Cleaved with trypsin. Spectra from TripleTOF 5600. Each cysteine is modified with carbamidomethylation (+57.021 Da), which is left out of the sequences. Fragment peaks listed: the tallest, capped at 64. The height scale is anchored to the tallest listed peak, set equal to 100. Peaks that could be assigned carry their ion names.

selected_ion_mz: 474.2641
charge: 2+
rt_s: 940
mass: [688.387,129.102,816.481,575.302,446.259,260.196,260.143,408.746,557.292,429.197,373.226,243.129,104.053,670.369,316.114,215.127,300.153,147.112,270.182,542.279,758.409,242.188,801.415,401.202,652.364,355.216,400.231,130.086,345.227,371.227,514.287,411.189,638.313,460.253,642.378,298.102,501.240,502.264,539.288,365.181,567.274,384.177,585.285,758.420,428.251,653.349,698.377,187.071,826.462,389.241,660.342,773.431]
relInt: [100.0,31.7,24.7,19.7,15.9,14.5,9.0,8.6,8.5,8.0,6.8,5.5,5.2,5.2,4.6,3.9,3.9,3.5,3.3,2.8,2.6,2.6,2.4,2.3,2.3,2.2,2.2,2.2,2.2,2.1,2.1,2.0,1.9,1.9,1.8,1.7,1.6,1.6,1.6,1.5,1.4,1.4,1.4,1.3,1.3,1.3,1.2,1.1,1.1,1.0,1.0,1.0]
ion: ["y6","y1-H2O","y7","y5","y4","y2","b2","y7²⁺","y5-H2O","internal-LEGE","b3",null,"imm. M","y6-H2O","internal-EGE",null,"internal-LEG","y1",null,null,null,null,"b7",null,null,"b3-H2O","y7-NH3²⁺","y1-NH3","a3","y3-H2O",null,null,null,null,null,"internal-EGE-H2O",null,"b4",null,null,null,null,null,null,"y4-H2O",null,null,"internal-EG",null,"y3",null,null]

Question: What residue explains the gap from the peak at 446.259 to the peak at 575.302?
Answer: A difference of 129.043 is observed; it matches glutamate (E), residue mass 129.043.

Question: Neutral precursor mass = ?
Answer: Subtract 1.00728 from the m/z and multiply the result by 2: 946.514 Da.

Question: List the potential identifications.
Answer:
#1 MKLEGELK (0.99)

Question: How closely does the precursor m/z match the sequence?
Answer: -2.2 ppm, based on a calculated m/z of 474.2652.

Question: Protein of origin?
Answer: Keratin 8 (A0A8C2IJM2), residues 639 to 646 (other genes whose proteins hold it: 32).

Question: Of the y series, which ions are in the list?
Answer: y1, y2, y3, y4, y5, y6 and y7.